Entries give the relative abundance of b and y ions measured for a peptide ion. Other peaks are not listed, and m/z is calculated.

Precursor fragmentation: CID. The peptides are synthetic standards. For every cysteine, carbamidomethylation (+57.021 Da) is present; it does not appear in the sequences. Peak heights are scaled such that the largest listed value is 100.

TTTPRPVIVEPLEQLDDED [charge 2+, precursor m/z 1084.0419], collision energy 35
1) 378.114 ... 1 y3
2) 401.203 ... 1 b4
3) 483.293 ... 1 b9^2
4) 493.141 ... 2 y4
5) 557.304 ... 4 b5
6) 596.340 ... 1 b11^2
7) 606.225 ... 7 y5
8) 654.357 ... 1 b6
9) 717.404 ... 3 b13^2
10) 734.284 ... 12 y6
11) 753.425 ... 14 b7
12) 781.433 ... 5 b14^2
13) 837.975 ... 13 b15^2
14) 863.326 ... 8 y7
15) 866.509 ... 26 b8
16) 883.944 ... 1 y15^2
17) 895.488 ... 21 b16^2
18) 932.470 ... 77 y16^2
19) 953.002 ... 17 b17^2
20) 965.578 ... 51 b9
21) 976.411 ... 3 y8
22) 982.994 ... 56 y17^2
23) 1017.523 ... 55 b18^2
24) 1033.518 ... 7 y18^2
25) 1073.463 ... 45 y9
26) 1094.620 ... 100 b10
27) 1191.673 ... 2 b11
28) 1202.506 ... 30 y10
29) 1301.574 ... 13 y11
30) 1304.757 ... 21 b12
31) 1414.658 ... 9 y12
32) 1433.800 ... 33 b13
33) 1513.727 ... 1 y13
34) 1561.858 ... 18 b14
35) 1610.780 ... 5 y14
36) 1674.943 ... 9 b15
37) 1766.881 ... 1 y15
38) 1789.969 ... 1 b16
39) 1863.933 ... 2 y16
40) 1904.996 ... 1 b17
41) 1964.981 ... 1 y17

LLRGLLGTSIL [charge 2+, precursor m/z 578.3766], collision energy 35
1) 227.175 ... 3 b2
2) 245.186 ... 17 y2
3) 277.195 ... 1 b5^2
4) 332.218 ... 10 y3
5) 362.247 ... 1 b7^2
6) 383.277 ... 14 b3
7) 412.771 ... 3 b8^2
8) 433.266 ... 11 y4
9) 440.298 ... 2 b4
10) 456.287 ... 57 b9^2
11) 465.293 ... 1 y9^2
12) 490.287 ... 100 y5
13) 512.829 ... 98 b10^2
14) 521.835 ... 3 y10^2
15) 553.382 ... 26 b5
16) 603.371 ... 18 y6
17) 666.466 ... 65 b6
18) 716.455 ... 1 y7
19) 723.488 ... 14 b7
20) 773.477 ... 10 y8
21) 824.535 ... 58 b8
22) 911.567 ... 95 b9
23) 929.578 ... 12 y9
24) 1024.651 ... 21 b10
25) 1042.662 ... 1 y10

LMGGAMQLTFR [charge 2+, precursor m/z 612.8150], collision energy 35
1) 175.119 ... 1 y1
2) 245.132 ... 9 b2
3) 302.153 ... 2 b3
4) 322.187 ... 11 y2
5) 332.692 ... 1 y5^2
6) 359.175 ... 2 b4
7) 398.213 ... 1 y6^2
8) 423.235 ... 19 y3
9) 430.212 ... 7 b5
10) 433.731 ... 1 y7^2
11) 462.242 ... 1 y8^2
12) 490.753 ... 13 y9^2
13) 536.319 ... 16 y4
14) 556.273 ... 22 y10^2
15) 561.252 ... 13 b6
16) 664.378 ... 22 y5
17) 689.311 ... 6 b7
18) 795.418 ... 35 y6
19) 802.395 ... 10 b8
20) 866.455 ... 8 y7
21) 903.443 ... 6 b9
22) 923.477 ... 9 y8
23) 980.498 ... 100 y9
24) 1050.511 ... 3 b10
25) 1111.539 ... 3 y10

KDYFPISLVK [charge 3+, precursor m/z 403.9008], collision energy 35
1) 123.594 ... 1 y2^2
2) 147.113 ... 2 y1
3) 180.136 ... 1 y3^2
4) 204.100 ... 1 b3^2
5) 223.652 ... 7 y4^2
6) 244.129 ... 6 b2
7) 246.181 ... 3 y2
8) 277.634 ... 3 b4^2
9) 280.194 ... 1 y5^2
10) 326.160 ... 83 b5^2
11) 328.721 ... 58 y6^2
12) 359.265 ... 9 y3
13) 382.703 ... 38 b6^2
14) 407.193 ... 3 b3
15) 426.219 ... 9 b7^2
16) 446.297 ... 100 y4
17) 482.761 ... 3 b8^2
18) 483.787 ... 1 y8^2
19) 532.295 ... 2 b9^2
20) 541.300 ... 3 y9^2
21) 554.261 ... 50 b4
22) 559.381 ... 16 y5
23) 651.314 ... 24 b5
24) 656.434 ... 19 y6
25) 764.398 ... 4 b6
26) 803.503 ... 1 y7
27) 851.430 ... 1 b7
28) 964.514 ... 1 b8
29) 966.566 ... 1 y8

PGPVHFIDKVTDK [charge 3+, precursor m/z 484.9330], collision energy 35
1) 147.113 ... 10 y1
2) 155.081 ... 11 b2
3) 182.097 ... 4 y3^2
4) 244.634 ... 34 b5^2
5) 252.134 ... 6 b3
6) 262.140 ... 8 y2
7) 295.679 ... 10 y5^2
8) 318.169 ... 20 b6^2
9) 351.203 ... 11 b4
10) 353.193 ... 22 y6^2
11) 363.187 ... 9 y3
12) 374.711 ... 9 b7^2
13) 432.224 ... 35 b8^2
14) 462.256 ... 71 y4
15) 488.262 ... 7 b5
16) 496.272 ... 8 b9^2
17) 545.806 ... 13 b10^2
18) 551.798 ... 33 y9^2
19) 590.351 ... 20 y5
20) 596.330 ... 21 b11^2
21) 601.332 ... 20 y10^2
22) 635.330 ... 19 b6
23) 649.859 ... 85 y11^2
24) 653.843 ... 66 b12^2
25) 678.370 ... 100 y12^2
26) 705.378 ... 25 y6
27) 748.414 ... 3 b7
28) 818.462 ... 12 y7
29) 863.441 ... 7 b8
30) 965.530 ... 6 y8
31) 1102.589 ... 1 y9

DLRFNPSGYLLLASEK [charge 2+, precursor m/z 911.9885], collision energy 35
1) 276.155 ... 1 y2
2) 363.187 ... 4 y3
3) 385.219 ... 1 b3
4) 434.225 ... 5 y4
5) 444.222 ... 1 b8^2
6) 497.284 ... 1 y9^2
7) 525.754 ... 2 b9^2
8) 532.288 ... 1 b4
9) 540.800 ... 1 y10^2
10) 547.309 ... 5 y5
11) 582.296 ... 4 b10^2
12) 589.327 ... 1 y11^2
13) 638.838 ... 5 b11^2
14) 646.331 ... 5 b5
15) 646.348 ... 5 y12^2
16) 660.393 ... 4 y6
17) 695.380 ... 1 b12^2
18) 719.882 ... 1 y13^2
19) 730.898 ... 1 b13^2
20) 743.383 ... 1 b6
21) 773.477 ... 3 y7
22) 774.414 ... 1 b14^2
23) 797.933 ... 2 y14^2
24) 830.416 ... 2 b7
25) 838.936 ... 1 b15^2
26) 854.475 ... 100 y15^2
27) 887.437 ... 2 b8
28) 936.540 ... 1 y8
29) 993.562 ... 2 y9
30) 1050.500 ... 6 b9
31) 1080.594 ... 1 y10
32) 1163.584 ... 9 b10
33) 1177.646 ... 6 y11
34) 1276.668 ... 12 b11
35) 1291.689 ... 1 y12
36) 1389.753 ... 10 b12
37) 1438.758 ... 2 y13
38) 1460.790 ... 8 b13
39) 1547.822 ... 3 b14
40) 1594.859 ... 1 y14
41) 1676.864 ... 4 b15

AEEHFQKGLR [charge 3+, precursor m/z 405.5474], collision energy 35
1) 173.116 ... 16 y3^2
2) 175.119 ... 2 y1
3) 201.087 ... 16 b2
4) 234.098 ... 1 b4^2
5) 237.163 ... 1 y4^2
6) 288.203 ... 1 y2
7) 301.193 ... 1 y5^2
8) 307.632 ... 1 b5^2
9) 330.130 ... 1 b3
10) 345.224 ... 18 y3
11) 371.661 ... 1 b6^2
12) 374.727 ... 14 y6^2
13) 435.709 ... 1 b7^2
14) 443.256 ... 21 y7^2
15) 464.220 ... 1 b8^2
16) 467.188 ... 3 b4
17) 473.319 ... 7 y4
18) 507.778 ... 100 y8^2
19) 520.762 ... 1 b9^2
20) 572.299 ... 16 y9^2
21) 601.378 ... 2 y5
22) 614.257 ... 2 b5
23) 742.315 ... 4 b6
24) 748.446 ... 4 y6
25) 870.410 ... 1 b7
26) 885.505 ... 1 y7
27) 927.432 ... 1 b8